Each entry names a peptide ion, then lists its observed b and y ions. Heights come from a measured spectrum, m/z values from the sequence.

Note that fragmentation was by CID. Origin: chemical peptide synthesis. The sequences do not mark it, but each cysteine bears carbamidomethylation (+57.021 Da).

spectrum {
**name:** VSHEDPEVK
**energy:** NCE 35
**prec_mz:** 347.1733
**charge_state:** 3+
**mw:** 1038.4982
m/z	Height	annotation
147.113	40	y1
187.108	10	b2
227.108	50	b4 2+
236.642	200	y4 2+
246.181	210	y2
284.622	330	b5 2+
294.155	20	y5 2+
324.167	60	b3
333.148	110	b6 2+
375.224	40	y3
397.669	200	b7 2+
427.206	50	y7 2+
447.204	40	b8 2+
453.209	30	b4
470.722	999	y8 2+
472.277	300	y4
568.236	110	b5
665.289	10	b6
716.346	20	y6
}

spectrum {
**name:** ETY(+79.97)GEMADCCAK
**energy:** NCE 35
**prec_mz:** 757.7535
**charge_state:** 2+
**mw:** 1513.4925
m/z	Height	annotation
378.181	90	y3
474.127	30	b3
492.683	10	y8 2+
531.149	10	b4
538.211	350	y4
642.708	759	y10 2+
653.238	999	y5
660.191	40	b5
693.232	120	y11 2+
724.275	999	y6
791.232	40	b6
855.316	829	y7
862.269	60	b7
977.296	60	b8
984.358	70	y8
1041.380	240	y9
1137.326	20	b9
1284.409	40	y10
1297.357	10	b10
1368.394	30	b11
}

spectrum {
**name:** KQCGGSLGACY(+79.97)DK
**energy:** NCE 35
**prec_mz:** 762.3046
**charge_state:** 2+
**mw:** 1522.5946
m/z	Height	annotation
257.161	60	b2
262.140	70	y2
309.637	20	b6 2+
417.191	90	b3
430.208	20	b9 2+
474.213	70	b4
497.191	20	y8 2+
505.169	350	y3
510.223	20	b10 2+
531.234	80	b5
554.212	60	y10 2+
618.266	160	b6
631.738	20	b11 2+
634.228	20	y11 2+
665.200	450	y4
689.252	739	b12 2+
698.257	370	y12 2+
731.350	569	b7
736.237	659	y5
788.372	130	b8
793.259	999	y6
859.409	390	b9
906.343	370	y7
993.375	200	y8
1019.440	230	b10
1050.396	210	y9
1107.418	490	y10
1262.469	130	b11
1267.448	340	y11
1377.496	350	b12
1395.507	80	y12
}

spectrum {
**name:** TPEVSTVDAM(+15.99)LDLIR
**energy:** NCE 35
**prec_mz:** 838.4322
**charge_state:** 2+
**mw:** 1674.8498
m/z	Height	annotation
288.203	40	y2
328.150	150	b3
401.287	140	y3
427.219	230	b4
514.251	90	b5
516.314	140	y4
615.298	50	b6
629.398	130	y5
674.861	10	y12 2+
714.367	140	b7
739.382	50	y13 2+
776.433	160	y6
787.908	170	y14 2+
829.394	160	b8
847.471	210	y7
900.431	40	b9
962.498	999	y8
1047.466	40	b10
1061.566	390	y9
1160.550	40	b11
1162.614	340	y10
1249.646	729	y11
1275.577	70	b12
1348.714	140	y12
1388.661	20	b13
1477.757	50	y13
1501.745	50	b14
}

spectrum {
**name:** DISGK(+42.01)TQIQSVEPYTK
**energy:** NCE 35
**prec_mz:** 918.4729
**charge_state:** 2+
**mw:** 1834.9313
m/z	Height	annotation
411.224	40	y3
507.267	10	b9 2+
508.277	999	y4
543.277	110	b5
637.319	659	y5
644.325	60	b6
732.391	30	y12 2+
736.388	120	y6
760.901	100	y13 2+
772.384	100	b7
794.896	80	b14 2+
804.417	260	y14 2+
823.420	470	y7
860.959	10	y15 2+
885.468	320	b8
951.478	420	y8
1013.526	240	b9
1064.562	310	y9
1100.558	120	b10
1192.621	210	y10
1199.627	390	b11
1293.668	490	y11
1328.669	679	b12
1425.722	10	b13
1463.774	10	y12
1520.796	20	y13
1588.785	50	b14
1607.828	10	y14
1689.833	40	b15
}

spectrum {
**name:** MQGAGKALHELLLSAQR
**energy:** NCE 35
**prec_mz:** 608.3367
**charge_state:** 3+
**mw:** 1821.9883
m/z	Height	annotation
260.106	100	b2
303.178	20	y2
317.128	20	b3
374.215	50	y3
388.165	30	b4
447.734	40	b9 2+
461.247	260	y4
512.256	190	b10 2+
533.804	50	y9 2+
568.798	270	b11 2+
573.281	30	b6
574.331	320	y5
590.346	140	y10 2+
625.340	280	b12 2+
681.882	250	b13 2+
687.415	200	y6
689.912	20	y12 2+
718.423	100	y13 2+
725.398	100	b14 2+
753.941	60	y14 2+
757.403	30	b8
760.916	10	b15 2+
782.452	999	y15 2+
800.499	140	y7
824.946	50	b16 2+
846.481	60	y16 2+
894.461	20	b9
929.541	80	y8
}